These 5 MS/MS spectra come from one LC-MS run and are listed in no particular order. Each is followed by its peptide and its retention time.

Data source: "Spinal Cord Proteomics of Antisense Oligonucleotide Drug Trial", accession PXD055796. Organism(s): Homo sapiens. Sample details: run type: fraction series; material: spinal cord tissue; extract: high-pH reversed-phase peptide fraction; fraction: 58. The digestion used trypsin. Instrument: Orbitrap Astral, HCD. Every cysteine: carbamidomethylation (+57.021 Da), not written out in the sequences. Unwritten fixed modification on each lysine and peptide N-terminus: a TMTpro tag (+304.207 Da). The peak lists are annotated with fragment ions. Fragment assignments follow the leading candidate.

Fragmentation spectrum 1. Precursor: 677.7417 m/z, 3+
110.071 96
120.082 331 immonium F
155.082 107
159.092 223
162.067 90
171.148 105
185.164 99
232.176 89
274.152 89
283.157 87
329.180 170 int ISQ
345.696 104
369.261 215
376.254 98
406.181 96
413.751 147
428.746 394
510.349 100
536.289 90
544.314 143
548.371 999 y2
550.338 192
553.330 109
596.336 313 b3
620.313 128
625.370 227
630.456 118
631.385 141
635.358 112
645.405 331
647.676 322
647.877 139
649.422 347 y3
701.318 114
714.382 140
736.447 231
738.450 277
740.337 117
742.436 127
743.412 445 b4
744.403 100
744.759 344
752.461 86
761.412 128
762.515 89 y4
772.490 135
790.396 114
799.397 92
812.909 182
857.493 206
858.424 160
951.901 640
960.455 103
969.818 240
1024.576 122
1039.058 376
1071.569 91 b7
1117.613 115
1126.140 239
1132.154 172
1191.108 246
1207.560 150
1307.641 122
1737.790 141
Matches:
  GSFFISQVVLTPK - firm, 99%
RT (min): 13.5

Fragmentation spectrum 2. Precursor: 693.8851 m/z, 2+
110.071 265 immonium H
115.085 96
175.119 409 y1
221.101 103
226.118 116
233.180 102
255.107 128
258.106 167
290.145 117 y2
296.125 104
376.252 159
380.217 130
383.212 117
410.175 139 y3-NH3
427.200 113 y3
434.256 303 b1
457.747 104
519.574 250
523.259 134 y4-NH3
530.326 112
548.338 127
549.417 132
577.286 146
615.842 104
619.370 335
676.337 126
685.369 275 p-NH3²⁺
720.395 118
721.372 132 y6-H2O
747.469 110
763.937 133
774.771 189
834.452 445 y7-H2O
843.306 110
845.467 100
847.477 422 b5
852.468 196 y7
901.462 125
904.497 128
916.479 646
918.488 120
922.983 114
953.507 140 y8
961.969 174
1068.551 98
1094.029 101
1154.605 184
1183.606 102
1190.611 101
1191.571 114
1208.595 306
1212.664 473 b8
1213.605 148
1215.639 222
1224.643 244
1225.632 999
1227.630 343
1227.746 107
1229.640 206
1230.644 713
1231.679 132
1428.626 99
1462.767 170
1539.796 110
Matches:
  ETLQALHDR - firm, 99%
RT (min): 2.0

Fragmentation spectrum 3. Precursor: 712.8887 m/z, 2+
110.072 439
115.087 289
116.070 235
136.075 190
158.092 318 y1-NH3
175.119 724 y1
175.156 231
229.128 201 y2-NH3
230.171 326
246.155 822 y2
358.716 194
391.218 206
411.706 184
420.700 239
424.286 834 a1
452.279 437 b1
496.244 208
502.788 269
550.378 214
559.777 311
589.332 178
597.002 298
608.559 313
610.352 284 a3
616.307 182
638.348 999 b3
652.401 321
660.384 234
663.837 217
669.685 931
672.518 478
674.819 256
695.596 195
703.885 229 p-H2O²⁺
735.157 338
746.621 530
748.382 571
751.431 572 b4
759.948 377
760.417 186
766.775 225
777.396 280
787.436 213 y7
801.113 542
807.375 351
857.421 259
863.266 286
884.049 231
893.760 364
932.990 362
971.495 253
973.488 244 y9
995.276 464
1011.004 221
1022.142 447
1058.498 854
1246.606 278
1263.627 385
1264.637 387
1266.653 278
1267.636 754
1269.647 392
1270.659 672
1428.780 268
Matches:
  FGELVAEEAR - firm, 98%
RT (min): 7.3

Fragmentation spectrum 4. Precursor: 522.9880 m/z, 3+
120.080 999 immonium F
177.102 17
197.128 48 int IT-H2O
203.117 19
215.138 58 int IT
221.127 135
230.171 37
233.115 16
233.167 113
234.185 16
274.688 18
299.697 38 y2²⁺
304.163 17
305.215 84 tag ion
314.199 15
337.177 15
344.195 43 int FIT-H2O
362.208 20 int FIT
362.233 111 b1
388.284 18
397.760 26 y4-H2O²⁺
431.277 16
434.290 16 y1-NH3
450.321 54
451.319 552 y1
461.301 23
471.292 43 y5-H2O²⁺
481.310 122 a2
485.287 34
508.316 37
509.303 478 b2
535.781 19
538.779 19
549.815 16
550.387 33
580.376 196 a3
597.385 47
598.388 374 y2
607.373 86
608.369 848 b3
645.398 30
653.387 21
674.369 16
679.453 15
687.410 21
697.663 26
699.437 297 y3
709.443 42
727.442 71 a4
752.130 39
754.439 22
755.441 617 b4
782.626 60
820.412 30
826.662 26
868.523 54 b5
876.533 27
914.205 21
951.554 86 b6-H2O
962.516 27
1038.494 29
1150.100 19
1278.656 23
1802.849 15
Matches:
  GFVFITFK - firm, 99%
RT (min): 13.7

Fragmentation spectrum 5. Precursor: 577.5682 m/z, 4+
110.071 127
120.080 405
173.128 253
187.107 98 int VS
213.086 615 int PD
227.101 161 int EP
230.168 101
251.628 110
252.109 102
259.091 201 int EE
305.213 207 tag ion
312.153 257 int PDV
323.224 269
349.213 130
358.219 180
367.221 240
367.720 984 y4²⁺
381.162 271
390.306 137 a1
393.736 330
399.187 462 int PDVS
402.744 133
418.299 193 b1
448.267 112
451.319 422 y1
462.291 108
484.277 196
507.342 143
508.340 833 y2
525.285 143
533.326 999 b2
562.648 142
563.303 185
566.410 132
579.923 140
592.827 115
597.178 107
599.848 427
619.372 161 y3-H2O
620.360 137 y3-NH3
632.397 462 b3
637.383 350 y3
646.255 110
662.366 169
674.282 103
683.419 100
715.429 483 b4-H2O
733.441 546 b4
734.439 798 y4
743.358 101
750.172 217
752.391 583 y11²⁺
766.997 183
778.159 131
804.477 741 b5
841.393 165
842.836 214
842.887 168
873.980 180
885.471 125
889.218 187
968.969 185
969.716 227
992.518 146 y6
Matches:
  IDVTAPDVSIEEPEGK - firm, 99%
RT (min): 9.8